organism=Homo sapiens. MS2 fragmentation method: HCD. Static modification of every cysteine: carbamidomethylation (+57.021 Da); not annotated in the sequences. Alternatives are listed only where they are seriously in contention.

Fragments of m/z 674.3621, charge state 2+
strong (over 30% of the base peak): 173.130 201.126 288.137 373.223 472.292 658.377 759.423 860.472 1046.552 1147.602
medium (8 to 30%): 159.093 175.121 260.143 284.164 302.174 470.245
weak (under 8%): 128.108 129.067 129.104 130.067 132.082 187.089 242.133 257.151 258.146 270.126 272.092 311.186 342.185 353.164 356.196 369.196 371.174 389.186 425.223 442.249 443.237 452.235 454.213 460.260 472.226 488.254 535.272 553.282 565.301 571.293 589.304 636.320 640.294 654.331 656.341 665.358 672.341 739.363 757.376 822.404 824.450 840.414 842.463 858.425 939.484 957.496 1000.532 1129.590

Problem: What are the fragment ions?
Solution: 860.472 = y7, 373.223 = y3, 173.130 = a2, 759.423 = y6, 472.292 = y4, 1147.602 = y9, 201.126 = b2, 658.377 = y5, 288.137 = internal TW, 1046.552 = y8, 302.174 = b3, 260.143 = internal TW-CO, 470.245 = b4-H2O, 159.093 = immonium W, 284.164 = b3-H2O, 175.121 = y1, 571.293 = b5-H2O, 270.126 = internal TW-H2O, 356.196 = y3-NH3, 371.174 = internal TWT-H2O, 389.186 = internal TWT, 957.496 = b8-H2O, 1129.590 = y9-H2O, 488.254 = b4, 858.425 = b7-H2O, 672.341 = b6-H2O, 842.463 = y7-H2O, 565.301 = y9-H2O²⁺, 460.260 = a4, 665.358 = precursor-H2O²⁺, 589.304 = b5

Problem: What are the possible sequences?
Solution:
  TVTWTTWVPTR - very strong

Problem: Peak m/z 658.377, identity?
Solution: That's y5 at m/z 658.377, in other words the last 5 residues (WVPTR), charge 1+.

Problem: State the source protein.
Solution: Acid phosphatase type 7 (ACP7, Q6ZNF0), residues 47 to 57.

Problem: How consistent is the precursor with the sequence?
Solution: Theoretical m/z 674.3564; mass error +8.4 ppm.

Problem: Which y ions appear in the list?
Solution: y1, y3, y4, y5, y6, y7, y8 and y9.